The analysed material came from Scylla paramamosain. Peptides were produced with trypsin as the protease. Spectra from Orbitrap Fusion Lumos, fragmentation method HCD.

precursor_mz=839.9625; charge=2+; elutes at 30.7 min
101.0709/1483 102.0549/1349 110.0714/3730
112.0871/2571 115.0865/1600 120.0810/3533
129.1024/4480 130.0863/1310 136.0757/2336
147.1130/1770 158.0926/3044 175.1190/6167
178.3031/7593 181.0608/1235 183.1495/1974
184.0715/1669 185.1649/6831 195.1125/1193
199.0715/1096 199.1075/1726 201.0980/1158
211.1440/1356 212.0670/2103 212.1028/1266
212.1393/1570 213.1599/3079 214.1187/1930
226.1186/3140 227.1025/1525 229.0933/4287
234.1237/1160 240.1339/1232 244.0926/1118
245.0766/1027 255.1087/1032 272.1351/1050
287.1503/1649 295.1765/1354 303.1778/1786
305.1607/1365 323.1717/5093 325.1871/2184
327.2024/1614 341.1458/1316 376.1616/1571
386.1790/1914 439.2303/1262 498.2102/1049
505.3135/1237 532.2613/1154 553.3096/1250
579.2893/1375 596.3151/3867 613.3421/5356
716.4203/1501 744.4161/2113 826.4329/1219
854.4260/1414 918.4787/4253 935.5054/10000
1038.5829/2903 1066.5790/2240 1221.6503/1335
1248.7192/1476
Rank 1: IVNNFRPPQPLNNR (probable)
Modifications: none | Error: +2.5 ppm | Matched intensity: 51% | Bonds covered: 5 of 13 | Organism: Scylla paramamosain | Order not fixed by the main ion series: I1-V2, N4-R6, P7-Q9, P10-N13
Explained peaks: {"175.12": "y1", "613.34": "y5", "935.51": "y8", "213.16": "b2", "327.20": "b3", "744.42": "b6", "1066.58": "b9", "158.09": "y1-17", "272.14": "y2-17", "386.18": "y3-17", "596.32": "y5-17", "918.48": "y8-17", "1221.65": "y10-17", "185.16": "a2", "716.42": "a6", "1038.58": "a9", "323.17": "internal-PPQ", "325.19": "internal-PLN", "376.16": "internal-NNF", "439.23": "internal-PLNN", "532.26": "internal-NNFR", "101.07": "immonium Q", "112.09": "immonium R-17", "120.08": "immonium F"}